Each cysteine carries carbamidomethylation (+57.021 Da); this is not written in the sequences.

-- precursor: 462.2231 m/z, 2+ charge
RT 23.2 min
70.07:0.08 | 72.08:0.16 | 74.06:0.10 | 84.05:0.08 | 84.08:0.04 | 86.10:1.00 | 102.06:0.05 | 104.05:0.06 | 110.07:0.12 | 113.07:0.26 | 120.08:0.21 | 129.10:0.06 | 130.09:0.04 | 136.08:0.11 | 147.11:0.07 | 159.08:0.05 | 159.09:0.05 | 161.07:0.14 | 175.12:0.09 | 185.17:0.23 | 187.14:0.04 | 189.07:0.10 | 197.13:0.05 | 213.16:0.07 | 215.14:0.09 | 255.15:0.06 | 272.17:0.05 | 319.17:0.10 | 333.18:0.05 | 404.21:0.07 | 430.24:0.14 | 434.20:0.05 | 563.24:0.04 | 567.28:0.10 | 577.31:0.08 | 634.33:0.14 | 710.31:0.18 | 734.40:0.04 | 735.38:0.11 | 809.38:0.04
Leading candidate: GMTGFGTPR [99%]
Molecular formula: C39H62N12O12S
Mass error: -1.6 ppm
Bond coverage: 6 of 8
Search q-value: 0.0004
Order not fixed by the main ion series: G1-M2, G6-T7
Peak assignments:
| m/z | ion |
|---|---|
| 70.07 | immonium P |
| 74.06 | immonium T |
| 104.05 | immonium M |
| 120.08 | immonium F |
| 161.07 | a_2 |
| 175.12 | y_1 |
| 189.07 | b_2 |
| 255.15 | y_2-NH3 |
| 272.17 | y_2 |
| 430.24 | y_4 |
| 577.31 | y_5 |
| 634.33 | y_6 |
| 735.38 | y_7 |
Probably mixed in: IVFEDGSR (2+, m/z 461.74): b_2 213.16, y_3 319.17, y_4 434.20, y_5 563.24, y_6 710.31, y_7 809.38

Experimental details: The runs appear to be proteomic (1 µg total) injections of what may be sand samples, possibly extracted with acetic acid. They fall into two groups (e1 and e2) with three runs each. Peptides were produced with trypsin as the protease. Fragmentation = HCD.